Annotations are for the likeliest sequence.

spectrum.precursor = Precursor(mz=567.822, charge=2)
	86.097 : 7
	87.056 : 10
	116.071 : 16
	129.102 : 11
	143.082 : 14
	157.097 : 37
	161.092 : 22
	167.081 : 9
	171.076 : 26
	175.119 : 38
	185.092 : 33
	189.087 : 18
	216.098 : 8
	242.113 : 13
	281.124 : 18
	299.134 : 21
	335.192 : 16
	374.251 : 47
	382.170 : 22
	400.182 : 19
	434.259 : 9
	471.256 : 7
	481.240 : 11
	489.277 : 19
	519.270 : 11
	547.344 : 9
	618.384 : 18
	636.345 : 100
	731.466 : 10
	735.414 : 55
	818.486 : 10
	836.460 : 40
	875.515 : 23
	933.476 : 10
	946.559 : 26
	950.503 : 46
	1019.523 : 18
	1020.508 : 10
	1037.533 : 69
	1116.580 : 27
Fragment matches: 335.192 -> y3; 434.259 -> y4; 547.344 -> y5; 618.384 -> y6; 731.466 -> y7; 818.486 -> y8; 875.515 -> y9; 946.559 -> y10; 189.087 -> b2; 129.102 -> y1-H2O; 171.076 -> b2-H2O; 242.113 -> b3-H2O; 299.134 -> b4-H2O; 161.092 -> a2; 216.098 -> internal-AGS; 86.097 -> imm. L/I
Candidate sequences:
  STAGSLALVTSK, probability 99%
Modifications: none; Elemental formula: C48H87N13O18; Theoretical neutral mass: 1133.6292 Da; Intensity explained: 26%; Cleavages seen: 8 of 11; Protein match: General negative regulator of transcription subunit 1 (SMACR_03402, A0A8S8ZQ14); Precursor neutral mass: 1133.629 Da; Order not shown by the fragments: S1-T2, T10-K12

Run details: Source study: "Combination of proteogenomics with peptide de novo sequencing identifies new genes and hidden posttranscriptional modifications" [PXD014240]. Organism(s): Sordaria macrospora. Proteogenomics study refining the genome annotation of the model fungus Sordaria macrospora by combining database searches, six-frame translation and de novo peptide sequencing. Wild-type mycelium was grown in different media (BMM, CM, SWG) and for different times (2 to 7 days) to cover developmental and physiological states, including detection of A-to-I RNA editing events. Sample conditions: strain: R19027 (wild type); genotype: wild type; genome: PRJNA391581; material: mycelium; time: 7 days; medium: BMM liquid medium; method: trypsin digestion, pH 8. Cleavage enzyme: trypsin.